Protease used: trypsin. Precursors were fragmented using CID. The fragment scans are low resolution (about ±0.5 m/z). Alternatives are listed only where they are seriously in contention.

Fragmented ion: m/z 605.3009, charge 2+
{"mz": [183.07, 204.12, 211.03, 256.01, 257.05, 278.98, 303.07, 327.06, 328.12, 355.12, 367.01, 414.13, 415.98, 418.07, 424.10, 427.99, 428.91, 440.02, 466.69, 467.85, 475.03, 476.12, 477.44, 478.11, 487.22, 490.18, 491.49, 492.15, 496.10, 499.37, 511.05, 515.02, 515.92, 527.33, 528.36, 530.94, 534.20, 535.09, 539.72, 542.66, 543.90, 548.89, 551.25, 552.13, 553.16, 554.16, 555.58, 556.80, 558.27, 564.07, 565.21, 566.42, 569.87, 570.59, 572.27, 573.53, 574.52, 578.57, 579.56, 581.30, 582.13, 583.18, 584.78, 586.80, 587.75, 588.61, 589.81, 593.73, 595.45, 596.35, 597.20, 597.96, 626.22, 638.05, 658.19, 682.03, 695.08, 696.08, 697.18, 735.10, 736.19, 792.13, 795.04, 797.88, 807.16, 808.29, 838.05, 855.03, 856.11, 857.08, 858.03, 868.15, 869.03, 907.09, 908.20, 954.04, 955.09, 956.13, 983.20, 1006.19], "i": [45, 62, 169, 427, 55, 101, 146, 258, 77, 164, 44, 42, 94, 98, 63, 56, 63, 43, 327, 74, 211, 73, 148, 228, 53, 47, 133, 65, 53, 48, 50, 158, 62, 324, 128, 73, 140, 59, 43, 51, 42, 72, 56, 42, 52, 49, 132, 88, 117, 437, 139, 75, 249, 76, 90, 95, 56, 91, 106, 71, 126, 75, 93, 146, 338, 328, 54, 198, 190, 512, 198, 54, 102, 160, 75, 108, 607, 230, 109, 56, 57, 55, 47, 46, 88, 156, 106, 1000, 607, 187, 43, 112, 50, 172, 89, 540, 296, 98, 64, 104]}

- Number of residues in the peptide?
  12 residues long.

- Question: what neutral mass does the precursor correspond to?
  The calculation (m/z − 1.00728) × 2 returns 1208.587 Da.

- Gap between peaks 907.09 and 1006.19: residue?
  A residue mass of 99.07, that of valine (V), matches the observed gap of 99.10.

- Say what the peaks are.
  m/z 303.07: y3 +VGK
m/z 418.07: y4 +D
m/z 475.03: y5 +G
m/z 638.05: y6 +Y
m/z 695.08: y7 +G
m/z 855.03: y8 +C(cam)
m/z 954.04: y9 +V
m/z 527.33: y10 2+ +V
m/z 555.58: y11 2+ +G
m/z 256.01: b3 +VGV
m/z 355.12: b4 +V
m/z 515.02: b5 +C(cam)
m/z 735.10: b7 +GY
m/z 792.13: b8 +G
m/z 907.09: b9 +D
m/z 1006.19: b10 +V
m/z 327.06: a4
m/z 596.35: prec-H2O 2+
m/z 476.12: y5 13C
m/z 515.92: b5 13C
m/z 696.08: y7 13C
m/z 856.11: y8 13C
m/z 908.20: b9 13C
m/z 955.09: y9 13C

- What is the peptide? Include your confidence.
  {"VGVVC(cam)GYGDVGK": 0.99}

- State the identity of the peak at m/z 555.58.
  It is y11 2+ at m/z 555.58: the last 11 residues (GVVCGYGDVGK), charge 2+.

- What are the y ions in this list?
  y3, y4, y5, y6, y7, y8, y9, y10 and y11.

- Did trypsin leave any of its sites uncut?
  No, none.